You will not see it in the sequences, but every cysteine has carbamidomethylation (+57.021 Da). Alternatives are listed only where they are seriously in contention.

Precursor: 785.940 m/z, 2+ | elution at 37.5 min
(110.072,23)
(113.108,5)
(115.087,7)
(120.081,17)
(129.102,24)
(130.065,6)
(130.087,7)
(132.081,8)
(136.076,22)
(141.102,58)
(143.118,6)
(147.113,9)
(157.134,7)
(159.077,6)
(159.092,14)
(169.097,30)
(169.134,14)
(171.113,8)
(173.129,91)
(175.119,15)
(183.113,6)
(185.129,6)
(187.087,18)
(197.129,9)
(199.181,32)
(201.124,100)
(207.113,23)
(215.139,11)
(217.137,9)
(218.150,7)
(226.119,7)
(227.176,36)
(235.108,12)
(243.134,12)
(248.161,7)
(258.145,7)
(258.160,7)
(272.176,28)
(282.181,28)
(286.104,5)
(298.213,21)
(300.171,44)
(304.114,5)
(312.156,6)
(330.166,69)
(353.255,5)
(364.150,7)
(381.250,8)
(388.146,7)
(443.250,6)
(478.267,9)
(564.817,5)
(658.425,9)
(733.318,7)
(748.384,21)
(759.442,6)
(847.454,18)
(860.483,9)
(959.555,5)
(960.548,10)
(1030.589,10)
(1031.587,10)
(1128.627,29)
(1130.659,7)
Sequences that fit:
1) SLELPAIVGTNDITK | confident, 99%
Molecular formula: C69H119N17O24
Calculated monoisotopic mass: 1569.8614 Da
Explained intensity: 42%
Backbone bonds with an ion: 7 of 14
From protein: Phosphoenolpyruvate-protein phosphotransferase (ptsI, A0ABD4QV93)
Taxon: Vibrio anguillarum
Marked peaks: 129.102 y1-H2O; 130.087 y1-NH3; 147.113 y1; 173.129 a2; 183.113 b2-H2O; 201.124 b2; 248.161 y2; 258.145 internal-VGT; 282.181 internal-LPA; 312.156 b3-H2O; 330.166 b3; 381.250 internal-PAIV; 388.146 internal-GTND; 443.250 b4; 564.817 y11²⁺; 748.384 y7; 847.454 y8; 1128.627 y11

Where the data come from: Biological source: Vibrio anguillarum. Peptides were generated by digestion with trypsin. The spectra come from Q Exactive, and fragmentation was by HCD.